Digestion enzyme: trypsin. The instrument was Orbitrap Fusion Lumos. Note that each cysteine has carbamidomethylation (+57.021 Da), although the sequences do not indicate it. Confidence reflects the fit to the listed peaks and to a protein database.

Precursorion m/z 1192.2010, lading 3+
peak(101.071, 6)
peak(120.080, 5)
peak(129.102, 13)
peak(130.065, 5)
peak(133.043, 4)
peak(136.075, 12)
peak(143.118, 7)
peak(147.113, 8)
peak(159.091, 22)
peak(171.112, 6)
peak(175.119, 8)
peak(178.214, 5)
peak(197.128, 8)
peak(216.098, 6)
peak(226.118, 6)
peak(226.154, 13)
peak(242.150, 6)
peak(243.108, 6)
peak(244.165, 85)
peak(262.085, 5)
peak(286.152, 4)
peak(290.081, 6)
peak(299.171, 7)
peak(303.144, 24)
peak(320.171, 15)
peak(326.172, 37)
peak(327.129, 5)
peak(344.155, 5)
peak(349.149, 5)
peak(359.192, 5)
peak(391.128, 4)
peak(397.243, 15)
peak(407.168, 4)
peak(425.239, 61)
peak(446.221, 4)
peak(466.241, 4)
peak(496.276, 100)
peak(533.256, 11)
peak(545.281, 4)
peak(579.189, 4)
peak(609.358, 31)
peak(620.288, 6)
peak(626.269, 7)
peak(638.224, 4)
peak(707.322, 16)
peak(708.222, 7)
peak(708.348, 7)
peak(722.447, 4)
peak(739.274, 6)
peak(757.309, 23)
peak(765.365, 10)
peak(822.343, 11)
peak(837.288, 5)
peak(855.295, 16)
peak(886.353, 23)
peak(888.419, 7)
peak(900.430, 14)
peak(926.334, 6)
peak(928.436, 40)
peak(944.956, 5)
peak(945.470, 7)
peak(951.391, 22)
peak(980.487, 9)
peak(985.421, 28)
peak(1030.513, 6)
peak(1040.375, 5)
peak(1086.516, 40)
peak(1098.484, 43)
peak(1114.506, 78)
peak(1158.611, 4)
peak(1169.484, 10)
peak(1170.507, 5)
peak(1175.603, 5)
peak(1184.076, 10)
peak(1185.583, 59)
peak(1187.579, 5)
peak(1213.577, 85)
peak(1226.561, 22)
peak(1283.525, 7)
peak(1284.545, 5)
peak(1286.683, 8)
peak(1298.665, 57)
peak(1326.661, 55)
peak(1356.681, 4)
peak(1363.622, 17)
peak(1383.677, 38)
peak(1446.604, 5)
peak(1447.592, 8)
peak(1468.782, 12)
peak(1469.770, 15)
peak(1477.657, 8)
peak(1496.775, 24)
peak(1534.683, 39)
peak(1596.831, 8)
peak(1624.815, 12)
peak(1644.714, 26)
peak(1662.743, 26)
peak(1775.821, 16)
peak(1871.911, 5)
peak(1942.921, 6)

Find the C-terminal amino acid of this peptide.
Lysine (K)

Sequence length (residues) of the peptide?
30 residues long.

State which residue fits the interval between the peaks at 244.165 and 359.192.
The spacing comes out at 115.027. That corresponds to aspartate (D), residue mass 115.027.

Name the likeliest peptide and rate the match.
YRPQYGYWVIGLQNTCEYNAFEDSSSSDPK, 99%

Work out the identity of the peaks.
y1 (147.11) | y2 (244.17) | y3 (359.19) | y4 (446.22) | y5 (533.26) | y6 (620.29) | y7 (707.32) | y8 (822.34) | y9 (951.39) | y11 (1169.48) | y12 (1283.53) | y13 (1446.60) | b2 (320.17) | b4 (545.28) | b5 (708.35) | b6 (765.37) | b7 (928.44) | b8 (1114.51) | b9 (1213.58) | b10 (1326.66) | b11 (1383.68) | b12 (1496.78) | b13 (1624.82) | y1-18 (129.10) | y2-18 (226.15) | b2-17 (303.14) | a7 (900.43) | a8 (1086.52) | a9 (1185.58) | a10 (1298.67) | a13 (1596.83) | internal-GLQ (299.17) | internal-QNT (344.16) | internal-QYG (349.15) | internal-TCE (391.13) | internal-GYW (407.17) | immonium Q (101.07) | immonium F (120.08) | immonium C(cam) (133.04) | immonium Y (136.08) | immonium W (159.09)

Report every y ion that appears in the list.
y1, y2, y3, y4, y5, y6, y7, y8, y9, y11, y12 and y13.